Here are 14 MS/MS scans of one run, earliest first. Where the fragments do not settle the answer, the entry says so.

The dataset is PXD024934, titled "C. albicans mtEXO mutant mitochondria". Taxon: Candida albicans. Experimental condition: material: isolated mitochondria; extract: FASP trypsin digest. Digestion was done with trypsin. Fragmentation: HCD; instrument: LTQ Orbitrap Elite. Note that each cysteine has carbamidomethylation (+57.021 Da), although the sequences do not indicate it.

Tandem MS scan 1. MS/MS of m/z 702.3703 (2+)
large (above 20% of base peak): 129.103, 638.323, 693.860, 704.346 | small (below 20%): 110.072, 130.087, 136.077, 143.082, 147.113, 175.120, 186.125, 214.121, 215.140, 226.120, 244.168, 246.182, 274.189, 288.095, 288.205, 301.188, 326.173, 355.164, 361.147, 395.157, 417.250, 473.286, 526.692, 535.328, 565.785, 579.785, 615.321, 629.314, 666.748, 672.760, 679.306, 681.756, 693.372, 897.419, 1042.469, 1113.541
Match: AATEPNERPAVVK + a sodium ion in place of a proton (+21.982 Da) (site open)
ID confidence: low, 40%
Ion assignments:
129.103  y1-H2O
130.087  y1-NH3
143.082  b2
147.113  y1
226.120  b3-H2O
246.182  y2
395.157  b4
579.785  b11++
629.314  b12++
693.372  prec-H2O++
693.860  prec-NH3++
1042.469  b10-NH3

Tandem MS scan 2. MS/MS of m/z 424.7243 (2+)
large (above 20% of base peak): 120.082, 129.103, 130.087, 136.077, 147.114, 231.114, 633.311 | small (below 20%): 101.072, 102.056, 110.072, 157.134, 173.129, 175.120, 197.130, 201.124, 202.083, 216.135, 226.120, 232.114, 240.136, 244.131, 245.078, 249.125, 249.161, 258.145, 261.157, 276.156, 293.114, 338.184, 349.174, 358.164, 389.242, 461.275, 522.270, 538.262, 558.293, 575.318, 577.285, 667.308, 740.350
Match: SKDELEK
ID confidence: moderate, 65%
Competing matches: SKDEIEK [very low, 30%]
I/L variants: identical fragment masses.
Ion assignments for the first candidate:
102.056  immonium E
129.103  y1-H2O
130.087  y1-NH3
147.114  y1
216.135  b2
258.145  y2-H2O
276.156  y2
358.164  int(DEL)
389.242  y3
633.311  y5

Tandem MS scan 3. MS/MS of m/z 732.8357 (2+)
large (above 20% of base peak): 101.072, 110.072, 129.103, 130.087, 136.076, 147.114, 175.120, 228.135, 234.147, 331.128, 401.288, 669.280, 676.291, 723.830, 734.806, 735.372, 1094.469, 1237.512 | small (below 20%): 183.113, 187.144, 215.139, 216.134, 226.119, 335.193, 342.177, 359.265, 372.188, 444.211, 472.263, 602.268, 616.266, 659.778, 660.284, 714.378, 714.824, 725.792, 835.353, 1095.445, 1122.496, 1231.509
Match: LNDSSLSPEEHSK, carrying a sodium ion in place of a proton (+21.982 Da) at an undetermined site
ID confidence: high, 90%
From protein: Acetyl-CoA carboxylase (ACC1, A0A1D8PRR7)
Residues: 2097-2109
Ion assignments:
110.072  immonium H
129.103  y1-H2O
130.087  y1-NH3
147.114  y1
216.134  y2-H2O
228.135  b2
234.147  y2
616.266  b11++
659.778  b12++
660.284  b12++ iso1
676.291  y12++
723.830  prec-H2O++
835.353  y7
1094.469  b10
1122.496  y10
1231.509  b11
1237.512  y11

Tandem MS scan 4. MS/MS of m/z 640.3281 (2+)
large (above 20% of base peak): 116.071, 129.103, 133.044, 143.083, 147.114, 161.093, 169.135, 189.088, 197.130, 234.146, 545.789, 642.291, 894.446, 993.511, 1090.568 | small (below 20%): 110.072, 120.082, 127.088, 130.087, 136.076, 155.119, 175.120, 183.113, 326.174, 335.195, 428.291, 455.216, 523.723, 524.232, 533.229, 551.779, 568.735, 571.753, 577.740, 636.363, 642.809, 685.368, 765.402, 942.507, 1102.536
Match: STPVEETTVTSK at M+1
ID confidence: very high, 99%
Mods: none
Share of listed intensity explained: 45%
Cleavages seen: 8 of 11
From protein: Carboxylic ester hydrolase (CAALFM_C203140CA, A0A1D8PGT1)
Residues: 740-751
Ion assignments:
129.103  y1-H2O
130.087  y1-NH3
147.114  y1
161.093  a2
189.088  b2
234.146  y2
326.174  int(PVE)
335.195  y3
455.216  int(PVEE)
545.789  y10++
636.363  y6
765.402  y7
894.446  y8
993.511  y9
1090.568  y10

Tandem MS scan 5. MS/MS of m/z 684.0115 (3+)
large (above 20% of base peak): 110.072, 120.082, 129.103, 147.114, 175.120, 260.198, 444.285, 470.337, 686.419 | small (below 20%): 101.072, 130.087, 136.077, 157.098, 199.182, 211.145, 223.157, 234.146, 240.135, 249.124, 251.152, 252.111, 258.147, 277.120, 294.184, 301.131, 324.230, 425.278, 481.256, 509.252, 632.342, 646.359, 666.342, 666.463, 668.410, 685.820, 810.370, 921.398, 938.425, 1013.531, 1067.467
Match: GSINHVIHFCTHGVQQSK at M+1
ID confidence: high, 90%
Mods: only the fixed ones
Share of listed intensity explained: 40%
Cleavages seen: 5 of 17
From protein: Aspartate/glutamate transporter (CAALFM_C604110WA, A0A1D8PQC0)
Residues: 314-331
Ion assignments:
101.072  immonium Q
110.072  immonium H
120.082  immonium F
129.103  y1-H2O
130.087  y1-NH3
147.114  y1
234.146  y2
240.135  b3-H2O
258.147  b3
481.256  a5
509.252  b5
646.359  y6

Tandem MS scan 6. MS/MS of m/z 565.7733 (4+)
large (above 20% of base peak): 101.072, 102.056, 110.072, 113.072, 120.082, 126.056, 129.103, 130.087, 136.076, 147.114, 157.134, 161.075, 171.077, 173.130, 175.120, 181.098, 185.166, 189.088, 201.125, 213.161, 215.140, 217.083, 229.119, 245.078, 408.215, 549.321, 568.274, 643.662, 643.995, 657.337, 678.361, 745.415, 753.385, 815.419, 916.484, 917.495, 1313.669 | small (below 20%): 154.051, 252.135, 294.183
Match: SEDPGEGFKPSGGSLHELNFR
ID confidence: high, 90%
Mods: none
Share of listed intensity explained: 41%
Cleavages seen: 7 of 20
From protein: Acetyl-CoA carboxylase (ACC1, A0A1D8PRR7)
Residues: 501-521
Peptide ends: one end was not made by the enzyme
Ion assignments:
102.056  immonium E
110.072  immonium H
120.082  immonium F
175.120  y1
189.088  a2
217.083  b2
408.215  y6++
549.321  y4
643.662  y18+++
643.995  y18+++ iso1
657.337  y12++
678.361  y5
815.419  y6
1313.669  y12

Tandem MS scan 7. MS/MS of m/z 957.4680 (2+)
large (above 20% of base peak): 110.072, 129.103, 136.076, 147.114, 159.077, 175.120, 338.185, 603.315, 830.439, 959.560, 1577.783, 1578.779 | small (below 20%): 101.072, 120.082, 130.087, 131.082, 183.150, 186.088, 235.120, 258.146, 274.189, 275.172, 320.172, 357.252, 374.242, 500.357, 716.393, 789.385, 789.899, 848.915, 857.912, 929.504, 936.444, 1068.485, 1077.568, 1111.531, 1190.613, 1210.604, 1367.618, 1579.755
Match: SAGTNYQNFVNLNDVQK at M+2
ID confidence: moderate, 80%
Competing matches: SAGTN(+0.98)YQNFVNLNDVQK at M+1 [very low, 15%]
Deamidation and a 13C precursor both add about 1 Da.
From protein: Uncharacterized protein (CAALFM_C109520CA, Q5APE9)
Residues: 71-87
Ion assignments for the first candidate:
101.072  immonium Q
120.082  immonium F
129.103  y1-H2O
130.087  y1-NH3
131.082  a2
136.076  immonium Y
147.114  y1
159.077  b2
258.146  y2-NH3
275.172  y2
374.242  y3
603.315  y5
716.393  y6
789.385  y13-H2O++
830.439  y7
848.915  y14++
929.504  y8
1190.613  y10
1577.783  y13-H2O
1578.779  y13-NH3

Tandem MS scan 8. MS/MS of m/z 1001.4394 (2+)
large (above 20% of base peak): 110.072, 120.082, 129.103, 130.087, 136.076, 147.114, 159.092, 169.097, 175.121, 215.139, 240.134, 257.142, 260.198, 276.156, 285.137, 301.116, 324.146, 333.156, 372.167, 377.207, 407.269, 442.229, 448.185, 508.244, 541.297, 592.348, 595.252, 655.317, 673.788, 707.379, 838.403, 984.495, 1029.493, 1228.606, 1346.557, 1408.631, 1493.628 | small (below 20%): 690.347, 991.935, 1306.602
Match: HFSHSTNCFLDFMTEK at M+1
ID confidence: high, 90%
Mods: only the fixed ones
Share of listed intensity explained: 51%
Cleavages seen: 7 of 15
From protein: Phosphopantothenate--cysteine ligase (CAALFM_C305760WA, A0A1D8PKB0)
Residues: 128-143
Ion assignments:
110.072  immonium H
120.082  immonium F
129.103  y1-H2O
130.087  y1-NH3
147.114  y1
257.142  a2
276.156  y2
285.137  b2
372.167  b3
377.207  y3
508.244  y4
655.317  y5
673.788  b11++
991.935  prec-H2O++
1346.557  b11
1493.628  b12

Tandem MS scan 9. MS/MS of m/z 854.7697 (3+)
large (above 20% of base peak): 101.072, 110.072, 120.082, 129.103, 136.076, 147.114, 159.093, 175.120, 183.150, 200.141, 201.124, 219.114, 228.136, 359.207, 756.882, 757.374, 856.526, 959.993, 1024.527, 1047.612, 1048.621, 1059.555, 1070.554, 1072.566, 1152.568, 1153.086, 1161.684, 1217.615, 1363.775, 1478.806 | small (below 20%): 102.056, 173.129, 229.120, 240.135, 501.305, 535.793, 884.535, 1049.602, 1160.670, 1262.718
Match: KEWAEALNRPVQIADELYMER at M+1
ID confidence: very low, 30%
Competing matches: KEWAEALN(+0.98)RPVQIADELYMER [very low, 20%]; KEWAEALNRPVQ(+0.98)IADELYMER [very low, 10%]
Deamidation and a 13C precursor both add about 1 Da.
Ion assignments for the first candidate:
101.072  immonium Q
102.056  immonium E
136.076  immonium Y
159.093  immonium W
175.120  y1
240.135  b2-H2O
1059.555  y18++
1152.568  y19++

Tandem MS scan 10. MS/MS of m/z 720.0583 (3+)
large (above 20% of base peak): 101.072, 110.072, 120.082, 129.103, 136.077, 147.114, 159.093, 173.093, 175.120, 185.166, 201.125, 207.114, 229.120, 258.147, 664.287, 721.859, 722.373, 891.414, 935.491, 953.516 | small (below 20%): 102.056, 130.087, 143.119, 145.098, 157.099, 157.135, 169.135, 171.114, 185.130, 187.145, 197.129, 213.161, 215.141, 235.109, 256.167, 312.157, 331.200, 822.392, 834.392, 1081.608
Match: GVVITNSNIIAAIGGISCNAGR at M+1
ID confidence: high, 90%
Mods: only the fixed ones
Share of listed intensity explained: 18%
Cleavages seen: 6 of 21
From protein: Long-chain fatty acid-CoA ligase (FAA4, A0A1D8PU56)
Residues: 277-298
Ion assignments:
129.103  a2
157.099  b2
175.120  y1
256.167  b3
664.287  y6
834.392  y8
891.414  y9

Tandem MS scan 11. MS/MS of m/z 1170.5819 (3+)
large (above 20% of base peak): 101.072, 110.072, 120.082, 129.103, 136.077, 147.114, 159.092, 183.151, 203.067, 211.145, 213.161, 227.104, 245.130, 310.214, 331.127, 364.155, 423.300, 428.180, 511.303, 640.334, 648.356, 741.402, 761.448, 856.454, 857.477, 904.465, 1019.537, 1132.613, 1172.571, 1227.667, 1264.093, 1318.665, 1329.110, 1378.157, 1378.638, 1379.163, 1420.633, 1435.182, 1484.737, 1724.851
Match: SDQPIVLVEGGQSTSSEAFQEWIEELHHLNK at M+2
ID confidence: moderate, 65%
Competing matches: SDQPIVLVEGGQSTSSEAFQ(+0.98)EWIEELHHLNK at M+1 [very low, 10%]; SDQPIVLVEGGQ(+0.98)STSSEAFQEWIEELHHLNK at M+1 [very low, 10%]
Deamidation and a 13C precursor both add about 1 Da.
From protein: AB hydrolase-1 domain-containing protein (CAALFM_C600250WA, A0A1D8PPA2)
Residues: 267-297
Ion assignments for the first candidate:
101.072  immonium Q
110.072  immonium H
120.082  immonium F
129.103  y1-H2O
147.114  y1
159.092  immonium W
203.067  b2
310.214  int(PIV)
331.127  b3
423.300  int(PIVL)
428.180  b4
511.303  y4
640.334  b6
648.356  y5
761.448  y6
1019.537  y8
1132.613  y9
1264.093  y22++
1378.157  y24++

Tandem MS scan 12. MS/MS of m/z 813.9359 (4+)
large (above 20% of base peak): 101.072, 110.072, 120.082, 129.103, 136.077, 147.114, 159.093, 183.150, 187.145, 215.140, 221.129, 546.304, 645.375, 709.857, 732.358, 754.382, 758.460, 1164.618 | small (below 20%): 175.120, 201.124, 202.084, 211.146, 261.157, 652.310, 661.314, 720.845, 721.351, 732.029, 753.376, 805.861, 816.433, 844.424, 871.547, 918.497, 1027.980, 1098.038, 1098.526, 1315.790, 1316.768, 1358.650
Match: TILPITENGSPYFHGGHDPSFLLLVSNLGR at M+1
ID confidence: low, 50%
Competing matches: TILPITEN(+0.98)GSPYFHGGHDPSFLLLVSNLGR [very low, 10%]
Deamidation and a 13C precursor both add about 1 Da.
Ion assignments for the first candidate:
110.072  immonium H
120.082  immonium F
136.077  immonium Y
175.120  y1
183.150  int(LP-CO)
187.145  a2
202.084  int(SN)
211.146  int(LP)
215.140  b2
546.304  y5
645.375  y6
758.460  y7
871.547  y8
1315.790  y12

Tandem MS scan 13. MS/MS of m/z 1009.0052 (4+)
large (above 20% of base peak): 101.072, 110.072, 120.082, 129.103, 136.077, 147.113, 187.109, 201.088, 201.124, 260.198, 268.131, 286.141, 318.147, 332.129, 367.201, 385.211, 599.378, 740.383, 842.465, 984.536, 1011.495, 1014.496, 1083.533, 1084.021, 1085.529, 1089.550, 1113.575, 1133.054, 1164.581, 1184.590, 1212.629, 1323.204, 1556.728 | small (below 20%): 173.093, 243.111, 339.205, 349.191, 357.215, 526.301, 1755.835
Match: EAMIEFINHLHQQYPSINVIVN(+0.98)QEVADELMHELK
ID confidence: low, 55%
Competing matches: EAMIEFINHLHQQYPSINVIVNQ(+0.98)EVADELMHELK [very low, 10%]; EAMIEFIN(+0.98)HLHQQYPSINVIVNQEVADELMHELK [very low, 10%]
Ion assignments for the first candidate:
101.072  immonium Q
110.072  immonium H
120.082  immonium F
129.103  y1-H2O
136.077  immonium Y
147.113  y1
173.093  a2
201.088  b2
260.198  y2
286.141  int(VAD)
332.129  b3
526.301  y4
1014.496  y8
1083.533  b18++
1133.054  b19++
1184.590  y10
1212.629  y21-H2O++
1556.728  y13

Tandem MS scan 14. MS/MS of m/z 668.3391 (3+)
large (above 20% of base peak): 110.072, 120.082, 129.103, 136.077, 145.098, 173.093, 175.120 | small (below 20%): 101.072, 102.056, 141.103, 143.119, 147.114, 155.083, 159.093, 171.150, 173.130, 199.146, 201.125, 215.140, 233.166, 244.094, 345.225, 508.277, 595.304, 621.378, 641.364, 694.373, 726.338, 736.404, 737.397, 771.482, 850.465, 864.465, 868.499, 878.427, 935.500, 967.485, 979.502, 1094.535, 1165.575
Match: LWNDIFNYAQDYIGLR at M+2
ID confidence: high, 90%
Mods: none
Share of listed intensity explained: 46%
Cleavages seen: 6 of 15
From protein: Malate synthase (MLS1, Q5APD2)
Residues: 232-247
Ion assignments:
101.072  immonium Q
120.082  immonium F
136.077  immonium Y
159.093  immonium W
175.120  y1
244.094  int(QD)
345.225  y3
621.378  y5
736.404  y6
864.465  y7
935.500  y8